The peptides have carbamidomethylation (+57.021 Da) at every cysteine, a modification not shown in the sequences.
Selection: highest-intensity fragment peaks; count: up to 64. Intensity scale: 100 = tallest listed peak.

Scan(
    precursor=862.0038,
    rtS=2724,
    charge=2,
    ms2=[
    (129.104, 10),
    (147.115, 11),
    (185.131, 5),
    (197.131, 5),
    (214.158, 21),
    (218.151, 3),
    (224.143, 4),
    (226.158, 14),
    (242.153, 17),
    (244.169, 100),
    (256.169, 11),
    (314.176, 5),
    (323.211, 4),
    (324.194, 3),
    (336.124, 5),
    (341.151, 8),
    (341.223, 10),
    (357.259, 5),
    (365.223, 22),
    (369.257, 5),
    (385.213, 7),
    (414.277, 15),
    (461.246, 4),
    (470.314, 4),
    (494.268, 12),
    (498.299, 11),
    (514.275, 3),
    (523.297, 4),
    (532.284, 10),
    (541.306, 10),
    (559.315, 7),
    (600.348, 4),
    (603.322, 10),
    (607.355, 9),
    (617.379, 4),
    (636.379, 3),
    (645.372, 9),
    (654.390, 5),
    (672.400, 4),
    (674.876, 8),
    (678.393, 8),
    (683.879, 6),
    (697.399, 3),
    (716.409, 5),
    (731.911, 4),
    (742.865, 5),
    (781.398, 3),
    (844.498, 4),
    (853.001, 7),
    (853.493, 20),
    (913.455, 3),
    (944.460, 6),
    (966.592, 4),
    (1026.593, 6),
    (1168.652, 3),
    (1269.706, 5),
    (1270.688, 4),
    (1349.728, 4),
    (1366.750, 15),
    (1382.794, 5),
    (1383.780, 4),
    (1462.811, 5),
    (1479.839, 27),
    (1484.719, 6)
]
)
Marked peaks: 129.10: y1-H2O; 147.12: y1; 214.16: a2; 224.14: b2-H2O; 226.16: y2-H2O; 242.15: b2; 244.17: y2; 323.21: b3-H2O; 324.19: b3-NH3; 341.15: int PNE; 341.22: b3; 357.26: y3; 541.31: y9 2+; 600.35: y5; 674.88: b12-H2O 2+; 683.88: b12 2+; 697.40: y6; 731.91: b13-NH3 2+; 853.00: precursor-H2O 2+; 853.49: precursor-NH3 2+; 966.59: y8; 1168.65: y10; 1269.71: y11; 1349.73: b12-NH3; 1366.75: b12; 1382.79: y12; 1462.81: b13-NH3; 1479.84: b13
Hits:
1) QIVLTSDRLPNEIPK 0.99
Formula: C76H131N21O24; Monoisotopic mass: 1721.9676 Da; Precursor error: +14.8 ppm; Backbone bonds with an ion: 11 of 14; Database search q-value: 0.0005; Neutral mass: 1721.993 Da; Order not fixed by the main ion series: Q1-I2, R8-L9, N11-E12

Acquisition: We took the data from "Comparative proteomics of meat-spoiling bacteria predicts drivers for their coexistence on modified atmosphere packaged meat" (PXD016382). Conditions of this sample: material: bacterial cells; medium: meat simulation medium; time: exponential growth phase. Digestion was done with trypsin. Precursors were fragmented using HCD; instrument: Q Exactive HF-X.